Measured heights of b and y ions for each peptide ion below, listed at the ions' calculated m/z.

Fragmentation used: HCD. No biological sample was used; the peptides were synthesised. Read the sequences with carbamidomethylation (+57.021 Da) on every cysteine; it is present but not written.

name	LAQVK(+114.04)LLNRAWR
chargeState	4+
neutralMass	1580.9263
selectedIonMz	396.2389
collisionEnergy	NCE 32
   Product m/z      Rel. Int.     assignment
       175.119           0.13             y1
       185.128           0.12             b2
       294.672           0.01           y4++
       313.187           0.15             b3
       351.693           0.14           y5++
       361.198           0.04             y2
       408.235           0.55           y6++
       412.255           0.03             b4
       423.923           0.03          y9+++
       432.235           0.06             y3
       464.777           1.00           y7++
       490.288           0.01         y11+++
       585.846           0.33           y8++
       588.336           0.01             y4
       635.381           0.48           y9++
       654.393           0.01             b5
       699.410           0.04          y10++

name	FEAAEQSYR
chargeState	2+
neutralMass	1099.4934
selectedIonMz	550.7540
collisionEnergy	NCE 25
   Product m/z      Rel. Int.     assignment
       175.119           0.04             y1
       277.118           1.00             b2
       338.182           0.04             y2
       341.661           0.02           y5++
       348.155           0.31             b3
       377.180           0.02           y6++
       412.698           0.07           y7++
       419.193           0.07             b4
       425.214           0.11             y3
       477.220           0.02           y8++
       548.235           0.03             b5
       553.273           0.18             y4
       676.294           0.01             b6
       682.315           0.25             y5
       753.353           0.30             y6
       824.390           0.97             y7
       953.432           0.08             y8

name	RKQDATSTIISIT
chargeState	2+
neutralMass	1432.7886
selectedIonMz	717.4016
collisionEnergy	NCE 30
   Product m/z      Rel. Int.     assignment
       120.066           0.08             y1
       233.150           0.25             y2
       320.182           0.10             y3
       394.206           0.03           b7++
       413.262           0.03             b3
       433.266           0.07             y4
       444.730           0.46           b8++
       501.272           1.00           b9++
       528.289           0.12             b4
       557.814           0.49          b10++
       599.326           0.10             b5
       601.330           0.73          b11++
       657.872           0.15          b12++
       700.374           0.08             b6
       787.406           0.07             b7
       888.453           0.20             b8
      1001.537           0.58             b9
      1114.621           0.47            b10
      1201.654           0.27            b11

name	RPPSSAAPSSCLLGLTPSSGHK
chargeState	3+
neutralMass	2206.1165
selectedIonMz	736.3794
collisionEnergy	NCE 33
   Product m/z      Rel. Int.     assignment
       147.113           0.05             y1
       284.172           0.06             y2
       306.659           0.03           y6++
       334.180           0.03           b7++
       341.193           0.03             y3
       357.182           0.03           y7++
       382.706           0.11           b8++
       426.222           0.14           b9++
       428.225           0.07             y4
       442.235           0.02           y9++
       469.738           0.04          b10++
       515.257           0.09             y5
       549.753           0.09          b11++
       596.315           0.10             b6
       606.296           0.18          b12++
       612.310           0.82             y6
       662.838           0.13          b13++
       667.352           0.76             b7
       691.348           0.18          b14++
       713.358           0.43             y7
       747.890           0.02          b15++
       798.414           0.03          b16++
       826.442           0.16             y8
       851.437           0.16             b9
       883.463           1.00             y9
       938.469           0.17            b10
       996.547           0.40            y10
      1098.500           0.36            b11
      1109.631           0.07            y11
      1211.584           0.26            b12
      1324.668           0.05            b13
      1381.689           0.05            b14

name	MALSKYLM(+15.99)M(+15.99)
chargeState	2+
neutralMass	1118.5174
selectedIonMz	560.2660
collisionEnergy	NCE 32
   Product m/z      Rel. Int.     assignment
       166.053           0.56             y1
       203.085           1.00             b2
       313.089           0.50             y2
       316.169           0.15             b3
       426.173           0.25             y3
       459.227           0.04           y7++
       589.236           0.21             y4
       694.359           0.08             b6
       717.331           0.25             y5
       804.363           0.96             y6
       807.443           0.08             b7
       917.447           0.81             y7
       954.479           0.04             b8
       988.484           0.44             y8

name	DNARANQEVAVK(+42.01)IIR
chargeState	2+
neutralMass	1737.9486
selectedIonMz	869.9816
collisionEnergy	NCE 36
   Product m/z      Rel. Int.     assignment
       175.119           0.28             y1
       230.077           0.18             b2
       288.203           0.06             y2
       457.215           0.06             b4
       741.498           0.14             y6
       755.447           0.06          y13++
       812.468           1.00          y14++
       840.567           0.16             y7
       969.609           0.08             y8
       998.465           0.06             b9
      1069.502           0.06            b10
      1168.571           0.19            b11
      1211.711           0.20            y10
      1282.748           0.25            y11
      1338.676           0.19            b12
      1451.760           0.05            b13